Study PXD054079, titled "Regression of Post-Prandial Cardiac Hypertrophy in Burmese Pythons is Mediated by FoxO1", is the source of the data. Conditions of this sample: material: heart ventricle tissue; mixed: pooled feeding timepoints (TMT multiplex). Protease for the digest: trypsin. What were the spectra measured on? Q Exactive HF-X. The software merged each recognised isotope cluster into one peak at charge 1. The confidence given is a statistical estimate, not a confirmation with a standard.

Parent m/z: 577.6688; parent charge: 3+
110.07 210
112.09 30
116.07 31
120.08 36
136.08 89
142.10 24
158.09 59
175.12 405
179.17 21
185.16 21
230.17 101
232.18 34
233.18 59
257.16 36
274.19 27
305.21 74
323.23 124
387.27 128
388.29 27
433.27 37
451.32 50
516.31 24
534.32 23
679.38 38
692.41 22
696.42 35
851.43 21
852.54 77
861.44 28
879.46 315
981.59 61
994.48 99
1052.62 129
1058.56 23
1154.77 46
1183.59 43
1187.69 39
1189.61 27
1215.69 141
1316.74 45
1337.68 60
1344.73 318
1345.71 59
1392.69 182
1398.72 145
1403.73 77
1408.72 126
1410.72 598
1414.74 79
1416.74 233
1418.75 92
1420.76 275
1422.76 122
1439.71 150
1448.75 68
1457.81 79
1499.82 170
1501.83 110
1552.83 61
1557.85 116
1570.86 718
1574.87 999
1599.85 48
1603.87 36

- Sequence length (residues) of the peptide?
  Length: 9 residues.

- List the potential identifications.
  [TMTpro]-K[TMTpro]DEAYELVR (99%)

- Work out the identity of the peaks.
  y1	175.12
y2	274.19
y3	387.27
y4	516.31
y5	679.38
y7	879.46
y8	994.48
b2	852.54
b3	981.59
b4	1052.62
b5	1215.69
b6	1344.73
b7	1457.81
y1-NH3	158.09
y2-NH3	257.16
y7-H2O	861.44
a5	1187.69
a6	1316.74
imm. R-NH3	112.09
imm. Y	136.08
intact tag	305.21